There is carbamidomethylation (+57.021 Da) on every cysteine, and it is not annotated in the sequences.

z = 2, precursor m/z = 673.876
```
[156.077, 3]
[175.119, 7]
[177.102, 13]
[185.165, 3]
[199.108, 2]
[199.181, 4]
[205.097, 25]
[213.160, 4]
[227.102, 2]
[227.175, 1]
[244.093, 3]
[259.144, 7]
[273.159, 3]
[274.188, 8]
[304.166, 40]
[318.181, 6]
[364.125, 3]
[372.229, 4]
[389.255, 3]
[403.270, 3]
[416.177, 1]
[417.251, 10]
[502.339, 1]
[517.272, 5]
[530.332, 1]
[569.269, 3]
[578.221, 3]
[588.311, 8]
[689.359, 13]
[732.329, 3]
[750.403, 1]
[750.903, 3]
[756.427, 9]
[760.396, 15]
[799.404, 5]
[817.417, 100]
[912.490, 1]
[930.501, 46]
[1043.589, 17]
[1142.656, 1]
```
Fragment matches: 175.12 [y(1) +R], 274.19 [y(2) +V], 517.27 [y(4) +NE], 588.31 [y(5) +A], 689.36 [y(6) +T], 760.40 [y(7) +A], 817.42 [y(8) +G], 930.50 [y(9) +L], 1043.59 [y(10) +L], 1142.66 [y(11) +V], 205.10 [b(2) +GF], 304.17 [b(3) +V], 417.25 [b(4) +L], 530.33 [b(5) +L], 799.40 [y(8)-H2O], 912.49 [y(9)-H2O], 177.10 [a(2)], 389.26 [a(4)], 502.34 [a(5)], 185.17 [internal-VL-CO], 199.18 [internal-LL-CO], 213.16 [internal-VL], 227.18 [internal-LL], 244.09 [internal-NE], 416.18 [internal-TANE]
Best match: GFVLLGATANEVR (prob. 0.99)
PTMs: none
Calculated monoisotopic mass: 1345.7354 Da
Matched intensity: 86%
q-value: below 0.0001
Order not fixed by the main ion series: G1-F2, N10-E11

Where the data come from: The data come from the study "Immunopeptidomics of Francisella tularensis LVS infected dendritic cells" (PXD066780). These peptides were analyzed without prior protease digestion. Instrument for these spectra: Q Exactive.